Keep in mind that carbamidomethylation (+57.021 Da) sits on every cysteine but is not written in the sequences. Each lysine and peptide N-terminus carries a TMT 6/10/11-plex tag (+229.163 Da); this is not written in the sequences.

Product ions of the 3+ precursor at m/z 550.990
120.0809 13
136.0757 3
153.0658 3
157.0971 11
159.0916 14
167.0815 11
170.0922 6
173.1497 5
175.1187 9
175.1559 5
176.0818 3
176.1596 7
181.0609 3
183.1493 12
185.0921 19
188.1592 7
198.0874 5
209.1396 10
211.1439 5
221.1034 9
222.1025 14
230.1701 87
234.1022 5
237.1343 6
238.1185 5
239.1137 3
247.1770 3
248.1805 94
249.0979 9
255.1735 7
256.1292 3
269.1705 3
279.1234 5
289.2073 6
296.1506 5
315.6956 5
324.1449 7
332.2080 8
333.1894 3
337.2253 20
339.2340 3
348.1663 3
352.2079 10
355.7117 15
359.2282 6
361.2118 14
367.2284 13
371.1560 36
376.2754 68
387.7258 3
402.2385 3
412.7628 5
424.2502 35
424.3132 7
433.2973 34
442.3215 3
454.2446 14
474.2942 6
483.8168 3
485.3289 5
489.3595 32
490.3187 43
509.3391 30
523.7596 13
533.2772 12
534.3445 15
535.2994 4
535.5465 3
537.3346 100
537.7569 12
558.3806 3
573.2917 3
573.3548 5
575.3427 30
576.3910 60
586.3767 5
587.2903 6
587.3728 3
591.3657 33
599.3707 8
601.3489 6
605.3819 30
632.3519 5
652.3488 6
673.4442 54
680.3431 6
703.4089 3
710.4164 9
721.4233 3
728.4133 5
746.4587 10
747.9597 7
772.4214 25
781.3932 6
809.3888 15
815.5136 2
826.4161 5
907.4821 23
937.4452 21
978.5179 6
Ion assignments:
* 230.1701 = whole tag
* 238.1185 = PSA-H2O internal
* 256.1292 = PSA internal
* 269.1705 = b3^2+
* 337.2253 = y4^2+
* 339.2340 = a1
* 352.2079 = b5-H2O^2+
* 361.2118 = b5^2+
* 367.2284 = b1
* 371.1560 = PSAD internal
* 376.2754 = y1
* 387.7258 = b6-H2O^2+
* 424.2502 = b2
* 454.2446 = b7^2+
* 489.3595 = y2
* 509.3391 = a3
* 537.3346 = b3
* 558.3806 = y3-H2O
* 576.3910 = y3
* 673.4442 = y4
* 703.4089 = b5-H2O
* 721.4233 = b5
* 907.4821 = b7
* 978.5179 = b8
Best candidate: HGLPSADAPSLK
Confidence in the match: firm
Lower-ranked matches: nothing close
Modifications: only the fixed ones
Chemical formula: C68[13C]8H125N17[15N]2O21
Bonds covered: 9 of 11
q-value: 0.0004
Measured neutral mass: 1649.948 Da

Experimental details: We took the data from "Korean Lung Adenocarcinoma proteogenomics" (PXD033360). Source species: Homo sapiens. The sample: material: lung tissue; clinical group: never-smoker lung adenocarcinoma without EGFR or ALK alteration; extract: tryptic peptides, high-pH reversed-phase fraction, global proteome; fraction: 22. Digestion enzyme: trypsin. Note that the data were acquired on Q Exactive with HCD fragmentation.